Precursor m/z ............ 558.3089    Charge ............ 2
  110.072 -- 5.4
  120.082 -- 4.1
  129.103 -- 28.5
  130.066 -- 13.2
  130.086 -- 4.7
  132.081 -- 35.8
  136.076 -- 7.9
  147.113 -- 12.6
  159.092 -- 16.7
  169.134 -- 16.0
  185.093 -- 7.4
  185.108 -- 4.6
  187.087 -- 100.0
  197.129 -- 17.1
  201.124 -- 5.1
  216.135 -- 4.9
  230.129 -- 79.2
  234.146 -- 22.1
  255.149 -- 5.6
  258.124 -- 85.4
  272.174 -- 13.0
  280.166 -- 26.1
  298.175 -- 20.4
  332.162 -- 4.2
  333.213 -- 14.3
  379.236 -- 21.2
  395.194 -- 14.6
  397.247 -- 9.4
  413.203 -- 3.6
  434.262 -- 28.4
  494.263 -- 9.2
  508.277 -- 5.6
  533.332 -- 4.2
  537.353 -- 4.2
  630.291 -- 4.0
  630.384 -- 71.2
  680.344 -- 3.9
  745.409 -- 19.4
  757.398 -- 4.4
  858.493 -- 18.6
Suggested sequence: AWLDPVTVSK (99%)
Mods: none
Elemental formula: C52H82N12O15
Monoisotopic mass: 1114.6023 Da
Intensity explained: 65%
Source protein: Sec14 cytosolic factor (NCU02263, Q7S5A2)
Residues: 228-237
Peak identities: 258.124 b2; 230.129 a2; 630.384 y6; 129.103 y1-H2O; 434.262 y4; 280.166 internal PVT-H2O; 234.146 y2; 298.175 internal PVT; 745.409 y7; 858.493 y8; 197.129 internal PV; 159.092 W immonium; 169.134 internal PV-CO; 333.213 y3; 147.113 y1; 397.247 internal PVTV; 201.124 internal VT; 216.135 y2-H2O; 130.086 y1-NH3; 533.332 y5; 413.203 internal DPVT

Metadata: Organism: Neurospora crassa. Experimental condition: strain: FGSC 2489; genotype: wild type; medium: Vogel's salts, pre-grown on 2% sucrose; treatment: cellobiose; dose: 0.5%; time: 2 minute. The protease here was trypsin. MS instrument: Q Exactive.